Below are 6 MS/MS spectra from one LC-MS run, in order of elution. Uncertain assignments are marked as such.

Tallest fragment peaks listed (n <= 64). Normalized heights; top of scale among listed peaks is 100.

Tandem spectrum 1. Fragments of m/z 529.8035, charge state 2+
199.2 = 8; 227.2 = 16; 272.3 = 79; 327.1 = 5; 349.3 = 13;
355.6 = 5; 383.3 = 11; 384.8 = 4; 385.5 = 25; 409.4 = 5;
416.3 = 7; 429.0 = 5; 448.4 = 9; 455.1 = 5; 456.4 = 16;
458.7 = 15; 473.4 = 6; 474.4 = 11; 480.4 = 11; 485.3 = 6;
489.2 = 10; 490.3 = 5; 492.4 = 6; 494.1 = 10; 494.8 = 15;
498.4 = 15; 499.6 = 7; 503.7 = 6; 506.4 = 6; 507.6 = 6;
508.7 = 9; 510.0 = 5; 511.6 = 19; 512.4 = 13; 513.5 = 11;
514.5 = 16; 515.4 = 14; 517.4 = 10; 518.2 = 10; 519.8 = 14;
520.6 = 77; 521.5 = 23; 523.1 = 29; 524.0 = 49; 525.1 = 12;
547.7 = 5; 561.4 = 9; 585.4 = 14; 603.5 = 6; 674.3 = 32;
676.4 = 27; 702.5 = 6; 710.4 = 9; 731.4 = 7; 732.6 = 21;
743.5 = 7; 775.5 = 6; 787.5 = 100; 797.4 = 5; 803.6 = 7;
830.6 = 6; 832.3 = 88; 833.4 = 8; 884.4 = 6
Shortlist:
  AAIAFEAIPR, tentative
  AALAFEAIPR, tentative
The I/L forms fit the peaks equally well.
Fragment assignments for the first candidate: 272.3: y2; 385.5: y3; 456.4: y4; 474.4: b5; 520.6: prec-H2O++; 585.4: y5 or b6-H2O; 603.5: b6; 732.6: y6; 787.5: b8; 803.6: y7

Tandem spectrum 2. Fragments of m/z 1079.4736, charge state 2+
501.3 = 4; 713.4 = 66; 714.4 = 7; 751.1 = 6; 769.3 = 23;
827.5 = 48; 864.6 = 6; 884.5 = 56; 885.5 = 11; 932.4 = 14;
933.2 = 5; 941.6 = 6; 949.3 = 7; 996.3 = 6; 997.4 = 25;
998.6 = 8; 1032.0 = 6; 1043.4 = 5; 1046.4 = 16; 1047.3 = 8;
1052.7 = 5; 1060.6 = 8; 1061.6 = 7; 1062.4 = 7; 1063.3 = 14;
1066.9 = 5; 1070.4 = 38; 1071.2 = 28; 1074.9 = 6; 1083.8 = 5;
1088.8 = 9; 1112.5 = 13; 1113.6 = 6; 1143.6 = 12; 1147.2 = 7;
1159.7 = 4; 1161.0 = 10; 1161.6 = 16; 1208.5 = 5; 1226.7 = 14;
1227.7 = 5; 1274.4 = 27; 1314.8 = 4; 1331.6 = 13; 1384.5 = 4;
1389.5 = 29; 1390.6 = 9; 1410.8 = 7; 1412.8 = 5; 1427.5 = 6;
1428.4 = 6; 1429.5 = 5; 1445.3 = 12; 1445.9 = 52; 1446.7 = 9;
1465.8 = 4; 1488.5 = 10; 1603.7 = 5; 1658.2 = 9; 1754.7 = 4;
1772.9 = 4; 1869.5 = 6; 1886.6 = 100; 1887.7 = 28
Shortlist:
  IYDYDVYNDLGNPDGGDPR, firm
Chemical formula: C94H132N24O35
Theoretical neutral mass: 2156.9287 Da
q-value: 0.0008
Fragment assignments: 501.3: y5; 713.4: y7; 714.4: y7 iso1; 769.3: b6; 827.5: y8; 884.5: y9; 885.5: y9 iso1; 932.4: b7; 933.2: b7 iso1; 941.6: y17++; 997.4: y10; 998.6: y10 iso1; 1046.4: b8; 1047.3: b8 iso1; 1070.4: prec-H2O++; 1112.5: y11; 1113.6: y11 iso1; 1143.6: b9-H2O; 1161.6: b9; 1208.5: y12-H2O; 1226.7: y12; 1227.7: y12 iso1; 1274.4: b10; 1331.6: b11; 1389.5: y13; 1390.6: y13 iso1; 1427.5: b12-H2O; 1428.4: b12-H2O iso1; 1445.9: b12; 1488.5: y14; 1603.7: y15; 1754.7: b16-NH3; 1886.6: b17; 1887.7: b17 iso1

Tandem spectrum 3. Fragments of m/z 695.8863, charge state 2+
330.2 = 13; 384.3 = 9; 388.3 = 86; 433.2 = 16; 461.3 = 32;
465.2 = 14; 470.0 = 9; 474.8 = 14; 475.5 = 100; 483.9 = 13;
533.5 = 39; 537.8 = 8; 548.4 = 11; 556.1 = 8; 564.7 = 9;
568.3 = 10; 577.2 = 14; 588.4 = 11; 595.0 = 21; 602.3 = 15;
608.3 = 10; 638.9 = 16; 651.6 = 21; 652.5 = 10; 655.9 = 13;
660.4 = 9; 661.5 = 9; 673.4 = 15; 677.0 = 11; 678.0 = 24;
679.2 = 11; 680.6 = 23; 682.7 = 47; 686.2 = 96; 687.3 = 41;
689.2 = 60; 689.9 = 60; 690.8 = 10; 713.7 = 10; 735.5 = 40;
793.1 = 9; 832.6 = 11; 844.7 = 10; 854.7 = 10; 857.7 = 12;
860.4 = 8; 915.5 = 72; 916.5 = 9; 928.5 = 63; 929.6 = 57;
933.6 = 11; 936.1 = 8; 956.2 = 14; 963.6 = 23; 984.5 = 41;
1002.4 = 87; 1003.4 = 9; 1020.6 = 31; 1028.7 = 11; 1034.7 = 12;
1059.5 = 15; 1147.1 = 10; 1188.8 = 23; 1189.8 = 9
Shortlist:
  LELAEVFLSPSGK selected as M+1, firm
Chemical formula: C64H104N14O20
Theoretical neutral mass: 1388.7551 Da
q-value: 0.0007
Fragment assignments: 388.3: y4; 475.5: y5; 588.4: y6; 638.9: y12++; 686.2: prec-H2O++; 735.5: y7; 915.5: b8; 916.5: b8 iso1; 963.6: y9; 984.5: b9-H2O; 1002.4: b9; 1003.4: b9 iso1; 1034.7: y10

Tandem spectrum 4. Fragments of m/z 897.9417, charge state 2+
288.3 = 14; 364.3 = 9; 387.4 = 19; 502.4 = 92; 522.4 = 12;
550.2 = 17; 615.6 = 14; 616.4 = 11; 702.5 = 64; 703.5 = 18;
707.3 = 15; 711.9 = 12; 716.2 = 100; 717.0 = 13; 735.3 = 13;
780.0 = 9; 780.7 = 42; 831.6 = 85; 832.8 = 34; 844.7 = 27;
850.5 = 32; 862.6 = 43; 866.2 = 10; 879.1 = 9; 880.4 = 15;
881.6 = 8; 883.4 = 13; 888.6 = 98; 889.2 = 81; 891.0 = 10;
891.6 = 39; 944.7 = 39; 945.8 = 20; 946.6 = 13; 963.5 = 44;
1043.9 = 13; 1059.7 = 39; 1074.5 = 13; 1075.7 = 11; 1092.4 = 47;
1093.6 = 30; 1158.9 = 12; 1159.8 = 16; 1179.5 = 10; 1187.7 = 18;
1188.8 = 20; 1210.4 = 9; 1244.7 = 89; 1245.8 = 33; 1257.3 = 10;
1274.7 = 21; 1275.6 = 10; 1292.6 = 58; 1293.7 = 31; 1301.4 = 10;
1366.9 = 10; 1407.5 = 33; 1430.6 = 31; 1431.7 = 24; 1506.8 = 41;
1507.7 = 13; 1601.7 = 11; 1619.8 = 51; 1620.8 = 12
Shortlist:
  SFEWGQDIESLDVLR selected as M+1, firm
Chemical formula: C80H120N20O27
Theoretical neutral mass: 1792.8632 Da
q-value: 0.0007
Fragment assignments: 288.3: y2; 364.3: b3; 387.4: y3; 502.4: y4; 522.4: a4; 550.2: b4; 615.6: y5; 702.5: y6; 703.5: y6 iso1; 707.3: a6; 716.2: y12++; 735.3: b6; 780.7: y13++; 831.6: y7; 832.8: y7 iso1; 850.5: b7; 888.6: prec-H2O++; 944.7: y8; 945.8: y8 iso1; 963.5: b8; 1059.7: y9; 1074.5: b9-H2O; 1092.4: b9; 1093.6: b9 iso1; 1179.5: b10; 1187.7: y10; 1244.7: y11; 1245.8: y11 iso1; 1274.7: b11-H2O; 1275.6: b11-H2O iso1; 1292.6: b11; 1293.7: b11 iso1; 1407.5: b12; 1430.6: y12; 1431.7: y12 iso1; 1506.8: b13; 1507.7: b13 iso1; 1601.7: b14-H2O; 1619.8: b14; 1620.8: b14 iso1

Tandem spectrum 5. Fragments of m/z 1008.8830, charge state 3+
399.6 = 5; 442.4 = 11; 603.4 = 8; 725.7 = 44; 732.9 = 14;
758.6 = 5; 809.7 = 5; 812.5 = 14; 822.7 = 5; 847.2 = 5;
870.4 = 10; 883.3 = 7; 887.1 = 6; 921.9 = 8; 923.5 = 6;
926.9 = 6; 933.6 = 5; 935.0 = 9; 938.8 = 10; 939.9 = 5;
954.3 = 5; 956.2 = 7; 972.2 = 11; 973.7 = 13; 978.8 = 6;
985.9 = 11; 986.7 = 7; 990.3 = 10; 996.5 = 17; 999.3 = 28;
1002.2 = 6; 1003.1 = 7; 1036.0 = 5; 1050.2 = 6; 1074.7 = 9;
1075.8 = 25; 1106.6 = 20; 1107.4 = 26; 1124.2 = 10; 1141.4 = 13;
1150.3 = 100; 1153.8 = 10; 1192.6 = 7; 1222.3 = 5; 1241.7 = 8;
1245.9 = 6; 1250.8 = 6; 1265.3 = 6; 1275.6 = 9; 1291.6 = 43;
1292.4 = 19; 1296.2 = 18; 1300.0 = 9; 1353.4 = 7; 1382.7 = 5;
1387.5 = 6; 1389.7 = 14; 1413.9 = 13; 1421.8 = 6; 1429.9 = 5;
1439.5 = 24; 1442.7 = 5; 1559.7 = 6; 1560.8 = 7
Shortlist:
  ILTGGSVLESGGNFVQPTIVEISPDAPVVK selected as M+1, tentative
Fragment assignments: 442.4: y4 or b5; 725.7: y7; 812.5: y8; 985.9: b20++; 1050.2: b21++; 1106.6: b22++; 1141.4: b23-H2O++; 1150.3: b23++; 1153.8: y11; 1291.6: y25++ or b26++; 1389.7: b28++; 1413.9: b15-H2O; 1439.5: b29++

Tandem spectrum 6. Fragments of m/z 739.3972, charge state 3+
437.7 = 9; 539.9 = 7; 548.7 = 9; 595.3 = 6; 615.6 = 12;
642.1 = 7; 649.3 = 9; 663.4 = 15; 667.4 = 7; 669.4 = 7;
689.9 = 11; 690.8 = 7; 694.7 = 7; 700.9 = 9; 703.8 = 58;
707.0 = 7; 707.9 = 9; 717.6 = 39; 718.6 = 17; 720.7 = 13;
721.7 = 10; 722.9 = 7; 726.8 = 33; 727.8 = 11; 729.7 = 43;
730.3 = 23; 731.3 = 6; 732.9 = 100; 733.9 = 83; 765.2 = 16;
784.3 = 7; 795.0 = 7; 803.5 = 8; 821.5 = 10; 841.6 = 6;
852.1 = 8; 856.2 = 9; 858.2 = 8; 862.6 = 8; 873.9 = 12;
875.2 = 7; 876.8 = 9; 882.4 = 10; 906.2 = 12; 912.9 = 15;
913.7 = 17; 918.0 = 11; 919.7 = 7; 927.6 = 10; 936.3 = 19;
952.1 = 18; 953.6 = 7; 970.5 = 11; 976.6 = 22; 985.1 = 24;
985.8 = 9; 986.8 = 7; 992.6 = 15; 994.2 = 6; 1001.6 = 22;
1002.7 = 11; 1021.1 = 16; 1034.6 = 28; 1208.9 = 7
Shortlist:
  LPAAIDDGFDTLLWLQTVAR selected as M+1, tentative
Fragment assignments: 615.6: b12++; 669.4: y6-H2O; 722.9: y12-H2O++; 732.9: prec-H2O+++; 765.2: b14++; 821.5: b15++; 882.4: b9-H2O; 936.3: b17++; 976.6: b18-H2O++; 985.8: b18++; 1021.1: b19++

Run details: Experimental condition: organism: Glycine max. Cleaved with trypsin. Analysis was carried out on LTQ Orbitrap. Fragment tolerance: 0.5 m/z.